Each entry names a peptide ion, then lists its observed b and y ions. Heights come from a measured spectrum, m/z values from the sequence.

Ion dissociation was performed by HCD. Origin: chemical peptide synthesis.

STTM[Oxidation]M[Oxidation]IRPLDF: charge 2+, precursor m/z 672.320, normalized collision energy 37
[166.0863, 413] (y1)
[189.0870, 211] (b2)
[281.1132, 296] (y2)
[290.1347, 35] (b3)
[394.1973, 31] (y3)
[427.1989, 26] (b7^2)
[437.1701, 55] (b4)
[454.2390, 22] (y7^2)
[491.2500, 362] (y4)
[527.7567, 20] (y8^2)
[578.2805, 20] (y9^2)
[584.2054, 25] (b5)
[647.3511, 1000] (y5)
[760.4352, 643] (y6)
[853.3906, 97] (b7)
[907.4706, 475] (y7)
[1054.5060, 102] (y8)
[1063.5275, 16] (b9)
[1155.5537, 60] (y9)

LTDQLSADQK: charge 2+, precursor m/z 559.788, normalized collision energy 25
[147.1128, 57] (y1)
[215.1390, 458] (b2)
[275.1714, 200] (y2)
[330.1660, 76] (b3)
[390.1983, 101] (y3)
[395.2087, 31] (y7^2)
[452.7222, 76] (y8^2)
[458.2245, 201] (b4)
[461.2354, 129] (y4)
[503.2460, 140] (y9^2)
[548.2675, 693] (y5)
[571.3086, 135] (b5)
[658.3406, 23] (b6)
[661.3515, 417] (y6)
[729.3777, 18] (b7)
[789.4101, 180] (y7)
[844.4047, 61] (b8)
[904.4371, 1000] (y8)
[972.4633, 18] (b9)
[1005.4847, 358] (y9)

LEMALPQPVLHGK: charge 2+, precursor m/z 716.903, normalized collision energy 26
[147.1128, 82] (y1)
[243.1339, 231] (b2)
[374.1744, 91] (b3)
[438.2585, 68] (y8^2)
[445.2115, 243] (b4)
[558.2956, 139] (b5)
[595.8394, 66] (y11^2)
[650.3984, 119] (y6)
[783.4069, 43] (b7)
[875.5098, 1000] (y8)
[988.5938, 89] (y9)
[1190.6714, 85] (y11)

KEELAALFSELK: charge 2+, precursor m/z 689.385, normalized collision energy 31
[147.1128, 634] (y1)
[258.1448, 346] (b2)
[260.1969, 823] (y2)
[387.1874, 233] (b3)
[389.2395, 96] (y3)
[476.2715, 443] (y4)
[500.2715, 268] (b4)
[571.3086, 276] (b5)
[616.3321, 47] (b11^2)
[623.3399, 668] (y5)
[625.3373, 107] (y11^2)
[642.3457, 237] (b6)
[736.4240, 533] (y6)
[755.4298, 394] (b7)
[807.4611, 810] (y7)
[878.4982, 998] (y8)
[902.4982, 185] (b8)
[989.5302, 142] (b9)
[991.5823, 596] (y9)
[1118.5729, 434] (b10)
[1120.6249, 1000] (y10)
[1231.6569, 268] (b11)
[1249.6675, 992] (y11)